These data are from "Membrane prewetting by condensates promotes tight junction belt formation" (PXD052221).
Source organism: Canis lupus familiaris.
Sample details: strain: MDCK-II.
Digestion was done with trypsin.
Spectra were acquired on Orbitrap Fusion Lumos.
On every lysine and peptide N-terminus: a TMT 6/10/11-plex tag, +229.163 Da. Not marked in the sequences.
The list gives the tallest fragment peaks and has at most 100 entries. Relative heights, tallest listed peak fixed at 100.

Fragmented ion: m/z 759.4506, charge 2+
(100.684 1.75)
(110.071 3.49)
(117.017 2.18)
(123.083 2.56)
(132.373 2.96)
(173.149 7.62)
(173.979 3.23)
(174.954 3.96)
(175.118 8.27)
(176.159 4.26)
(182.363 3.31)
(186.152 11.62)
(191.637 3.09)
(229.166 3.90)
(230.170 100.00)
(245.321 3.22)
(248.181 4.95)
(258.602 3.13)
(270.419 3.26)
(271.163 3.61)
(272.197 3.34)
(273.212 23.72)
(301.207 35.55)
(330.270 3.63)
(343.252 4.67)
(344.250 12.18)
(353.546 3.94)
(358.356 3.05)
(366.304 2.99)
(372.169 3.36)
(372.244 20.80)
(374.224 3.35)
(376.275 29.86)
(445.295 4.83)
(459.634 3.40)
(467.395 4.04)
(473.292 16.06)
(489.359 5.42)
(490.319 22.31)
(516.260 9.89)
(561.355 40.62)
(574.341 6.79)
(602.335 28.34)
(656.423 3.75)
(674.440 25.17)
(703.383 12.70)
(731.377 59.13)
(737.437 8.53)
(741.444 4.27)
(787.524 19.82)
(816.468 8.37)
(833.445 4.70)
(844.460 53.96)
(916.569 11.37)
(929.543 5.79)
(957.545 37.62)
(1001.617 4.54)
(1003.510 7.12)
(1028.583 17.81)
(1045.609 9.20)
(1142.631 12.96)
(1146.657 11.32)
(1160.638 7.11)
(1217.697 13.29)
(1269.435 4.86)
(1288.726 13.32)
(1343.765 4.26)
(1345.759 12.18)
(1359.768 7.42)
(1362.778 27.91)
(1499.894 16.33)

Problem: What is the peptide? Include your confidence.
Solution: {"AATEELLANK": "99%"}

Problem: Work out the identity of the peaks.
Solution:
230.17 → cleaved tag
731.38 → b5
844.46 → b6
561.36 → y3
957.55 → b7
301.21 → b1
376.28 → y1
602.34 → b4
674.44 → y4
273.21 → a1
490.32 → y2
372.24 → b2
787.52 → y5
1028.58 → b8
473.29 → b3
1217.70 → y9
1142.63 → b9
703.38 → a5
344.25 → a2
916.57 → y6
1146.66 → y8
1045.61 → y7
816.47 → a6
574.34 → a4
445.30 → a3